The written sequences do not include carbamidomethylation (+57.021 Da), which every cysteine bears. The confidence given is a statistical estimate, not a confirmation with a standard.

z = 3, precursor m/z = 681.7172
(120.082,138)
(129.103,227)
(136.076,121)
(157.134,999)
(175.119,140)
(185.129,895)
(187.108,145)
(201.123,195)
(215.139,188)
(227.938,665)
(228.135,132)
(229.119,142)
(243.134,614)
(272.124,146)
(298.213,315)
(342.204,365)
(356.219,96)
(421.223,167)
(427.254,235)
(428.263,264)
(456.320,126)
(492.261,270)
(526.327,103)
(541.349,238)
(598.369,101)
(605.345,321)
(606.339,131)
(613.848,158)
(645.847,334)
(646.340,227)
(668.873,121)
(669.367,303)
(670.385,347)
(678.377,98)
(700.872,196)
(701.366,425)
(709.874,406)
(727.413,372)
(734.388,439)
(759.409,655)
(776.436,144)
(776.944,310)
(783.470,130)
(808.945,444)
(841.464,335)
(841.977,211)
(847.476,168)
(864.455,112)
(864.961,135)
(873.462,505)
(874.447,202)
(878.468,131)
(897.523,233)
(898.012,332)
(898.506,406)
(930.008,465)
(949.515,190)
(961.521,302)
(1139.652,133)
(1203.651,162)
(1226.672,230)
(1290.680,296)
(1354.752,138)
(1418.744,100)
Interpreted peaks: y1+ = 175.119, y3+ = 421.223, y4+ = 492.261, y5+ = 605.345, y6+ = 734.388, y7+ = 847.476, y8+ = 961.521, y11+ = 1203.651, y12+ = 1290.680, y12++ = 645.847, y13+ = 1418.744, y13++ = 709.874, y14++ = 759.409, y15++ = 808.945, y16++ = 873.462, y17++ = 930.008, b2+ = 185.129, b3+ = 298.213, b4+ = 427.254, b5+ = 526.327, b15++ = 776.436, y4-CH4SO+ = 428.263, y5-CH4SO+ = 541.349, y6-CH4SO+ = 670.385, y7-CH4SO+ = 783.470, y8-CH4SO+ = 897.523, y11-CH4SO+ = 1139.652, y12-CH4SO++ = 613.848, y13-CH4SO+ = 1354.752, y13-H2O++ = 700.872, y13-NH3++ = 701.366, y14-CH4SO++ = 727.413, y15-CH4SO++ = 776.944, y16-CH4SO++ = 841.464, y16-H2O++ = 864.455, y17-CH4SO++ = 898.012, a2+ = 157.134, EV-CO internal = 201.123, LE-CO internal = 215.139, VQ internal = 228.135, EV internal = 229.119, LE internal = 243.134, LEV internal = 342.204, LLE internal = 356.219, y16-H2O++ 13C = 864.961, y17-CH4SO++ 13C = 898.506
Peptide call: ALLEVVQSGGKNIELAVM[Oxidation]R (0.99)
Calculated monoisotopic mass: 2042.1194 Da; Error: +5.1 ppm; Matched intensity: 80%; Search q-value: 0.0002; Stretches of unproven order: A1-L2, G9-K11, V17-M18

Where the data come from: Organisms in this study: Mus musculus and Heterocephalus glaber. The sample: extract: in-gel tryptic digest. The proteins were cleaved with trypsin. Acquired on Orbitrap Exploris 480 with HCD.